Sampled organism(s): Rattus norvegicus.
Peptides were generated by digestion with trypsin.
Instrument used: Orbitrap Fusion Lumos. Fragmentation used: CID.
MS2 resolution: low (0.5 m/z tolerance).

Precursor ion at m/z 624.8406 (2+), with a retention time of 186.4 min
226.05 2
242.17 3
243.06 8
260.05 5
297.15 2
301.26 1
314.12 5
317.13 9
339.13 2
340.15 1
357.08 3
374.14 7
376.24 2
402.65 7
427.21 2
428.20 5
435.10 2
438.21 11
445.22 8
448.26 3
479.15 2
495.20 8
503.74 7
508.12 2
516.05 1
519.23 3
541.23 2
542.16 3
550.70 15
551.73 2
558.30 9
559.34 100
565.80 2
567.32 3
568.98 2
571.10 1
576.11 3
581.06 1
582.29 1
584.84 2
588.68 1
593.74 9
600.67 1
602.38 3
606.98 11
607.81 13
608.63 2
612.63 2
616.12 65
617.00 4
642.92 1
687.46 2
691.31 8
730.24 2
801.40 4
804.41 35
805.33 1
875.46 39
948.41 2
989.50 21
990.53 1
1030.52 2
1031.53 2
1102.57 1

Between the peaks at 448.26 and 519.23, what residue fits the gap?
With a residue mass of 71.04, alanine (A) matches the gap of 70.97.

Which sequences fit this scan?
1. (+229.16)-AFAGDIANQL: 99%

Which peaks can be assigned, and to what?
y2: 260.05
y3: 374.14
y4: 445.22
y8: 801.40
b2: 448.26
b3: 519.23
b5: 691.31
b6: 804.41
b7: 875.46
b8: 989.50
y2-H2O: 242.17
y2-NH3: 243.06
y3-NH3: 357.08
y4-H2O: 427.21
y4-NH3: 428.20
y5 or b4-H2O: 558.30
p-H2O 2+: 616.12
b6 isotope: 805.33
b8 isotope: 990.53